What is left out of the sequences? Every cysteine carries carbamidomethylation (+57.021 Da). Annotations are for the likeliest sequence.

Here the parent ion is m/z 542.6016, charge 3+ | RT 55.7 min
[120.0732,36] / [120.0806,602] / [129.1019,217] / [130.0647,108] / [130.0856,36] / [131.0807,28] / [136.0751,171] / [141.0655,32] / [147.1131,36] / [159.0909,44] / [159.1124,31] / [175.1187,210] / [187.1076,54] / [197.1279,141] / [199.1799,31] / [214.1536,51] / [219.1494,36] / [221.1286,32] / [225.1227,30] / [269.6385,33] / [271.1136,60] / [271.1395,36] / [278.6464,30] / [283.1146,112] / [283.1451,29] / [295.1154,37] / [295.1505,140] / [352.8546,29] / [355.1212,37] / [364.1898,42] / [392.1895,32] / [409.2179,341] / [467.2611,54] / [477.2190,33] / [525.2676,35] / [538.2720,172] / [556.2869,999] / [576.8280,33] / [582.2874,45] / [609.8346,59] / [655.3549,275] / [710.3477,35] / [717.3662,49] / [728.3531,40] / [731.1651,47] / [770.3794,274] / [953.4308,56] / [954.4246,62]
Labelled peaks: 120.0806 (immonium F), 175.1187 (y(1)), 214.1536 (a(2)), 225.1227 (b(2)-NH3), 269.6385 (y(4)-H2O²⁺), 278.6464 (y(4)²⁺), 392.1895 (y(3)-NH3), 409.2179 (y(3)), 467.2611 (b(3)-NH3), 477.2190 (b(7)-H2O²⁺), 538.2720 (y(4)-H2O), 556.2869 (y(4)), 582.2874 (b(4)-NH3), 655.3549 (y(5)), 710.3477 (b(5)-H2O), 728.3531 (b(5)), 770.3794 (y(6)), 953.4308 (b(7)-H2O)
Best hit: QLK[GG]DEQDVFSFR
Estimated confidence: confident, 99%
Formula: C71H108N20O24
Calculated mass: 1624.7845 Da
Precursor mass error: -1.0 ppm
Bond coverage: 6 of 11

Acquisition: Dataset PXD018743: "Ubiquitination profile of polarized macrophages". The sample is from Mus musculus. Conditions of this sample: material: macrophages; treatment: interleukin-4; extract: K-ε-GG ubiquitin remnant peptide enrichment. The digesting enzyme was trypsin. Spectra were acquired by HCD fragmentation; the instrument was Q Exactive.